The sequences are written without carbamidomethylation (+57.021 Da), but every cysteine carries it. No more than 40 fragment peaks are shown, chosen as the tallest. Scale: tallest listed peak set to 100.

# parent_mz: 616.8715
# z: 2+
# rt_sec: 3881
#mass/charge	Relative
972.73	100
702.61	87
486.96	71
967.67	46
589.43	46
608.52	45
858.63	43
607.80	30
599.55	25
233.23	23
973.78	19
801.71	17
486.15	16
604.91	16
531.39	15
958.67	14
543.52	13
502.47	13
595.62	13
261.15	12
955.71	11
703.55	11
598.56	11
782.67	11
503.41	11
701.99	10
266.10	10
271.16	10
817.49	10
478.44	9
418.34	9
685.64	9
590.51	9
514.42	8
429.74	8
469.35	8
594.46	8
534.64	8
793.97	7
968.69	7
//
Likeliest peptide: FINGVLSNIKK (almost certain, 99%)
PTMs: none | Monoisotopic mass: 1231.7289 Da | Precursor error: -0.3 ppm | Matched intensity: 65% | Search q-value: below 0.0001 | Measured neutral mass: 1231.728 Da
Explained peaks:
y9	972.73
y6	702.61
y9 2+	486.96
y5	589.43
y8	858.63
parent-H2O 2+	607.80
a2	233.23
y9 isotope	973.78
y7	801.71
b5	531.39
b9	958.67
y10 2+	543.52
y4	502.47
b2	261.15
y9-NH3	955.71
y6 isotope	703.55
y5 isotope	590.51
b5-NH3	514.42
y10-H2O 2+	534.64

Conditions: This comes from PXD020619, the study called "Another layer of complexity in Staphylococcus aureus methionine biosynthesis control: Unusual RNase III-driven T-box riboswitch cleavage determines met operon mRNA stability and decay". The sample analysed here came from Staphylococcus aureus subsp. aureus str. Newman. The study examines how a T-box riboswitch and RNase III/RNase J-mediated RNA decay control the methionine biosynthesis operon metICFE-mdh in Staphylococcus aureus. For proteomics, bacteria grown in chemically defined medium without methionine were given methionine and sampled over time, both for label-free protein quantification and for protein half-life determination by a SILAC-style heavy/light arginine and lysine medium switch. Protease: trypsin. Precursor fragmentation: CID. Fragment m/z values are accurate only to about 0.5.